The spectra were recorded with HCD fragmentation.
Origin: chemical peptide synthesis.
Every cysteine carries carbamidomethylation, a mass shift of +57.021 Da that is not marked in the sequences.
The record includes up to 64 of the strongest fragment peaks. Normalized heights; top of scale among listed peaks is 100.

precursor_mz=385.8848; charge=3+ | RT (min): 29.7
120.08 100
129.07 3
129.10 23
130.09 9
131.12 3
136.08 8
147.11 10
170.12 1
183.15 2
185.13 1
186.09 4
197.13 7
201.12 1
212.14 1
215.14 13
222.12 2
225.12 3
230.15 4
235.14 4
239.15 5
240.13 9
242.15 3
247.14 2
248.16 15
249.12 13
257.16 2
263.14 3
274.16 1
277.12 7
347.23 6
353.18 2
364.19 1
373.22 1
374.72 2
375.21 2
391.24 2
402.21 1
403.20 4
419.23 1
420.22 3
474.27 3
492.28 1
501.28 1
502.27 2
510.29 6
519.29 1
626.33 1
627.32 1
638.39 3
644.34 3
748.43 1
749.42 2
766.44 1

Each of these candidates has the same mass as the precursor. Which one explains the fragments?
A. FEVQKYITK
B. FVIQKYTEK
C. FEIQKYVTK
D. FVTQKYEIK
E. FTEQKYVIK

(C)
Count of matched b and y ions: 3 for A, 2 for B, 7 for C, 2 for D and 2 for E.

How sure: 99%
Ions assigned:
| m/z | ion |
|---|---|
| 120.08 | F immonium |
| 129.10 | y1-H2O+ |
| 130.09 | y1-NH3+ |
| 136.08 | Y immonium |
| 147.11 | y1+ |
| 201.12 | internal-VT |
| 230.15 | y2-H2O+ |
| 235.14 | internal-YV-CO |
| 242.15 | internal-IQ |
| 248.16 | y2+ |
| 249.12 | a2+ |
| 257.16 | internal-QK |
| 263.14 | internal-YV |
| 277.12 | b2+ |
| 347.23 | y3+ |
| 364.19 | internal-YVT |
| 374.72 | y6-H2O++ |
| 375.21 | y6-NH3++ |
| 391.24 | internal-KYV |
| 420.22 | internal-QKY |
| 492.28 | y4-H2O+ |
| 510.29 | y4+ |
| 519.29 | internal-QKYV |
| 638.39 | y5+ |
| 748.43 | y6-H2O+ |
| 749.42 | y6-NH3+ |
| 766.44 | y6+ |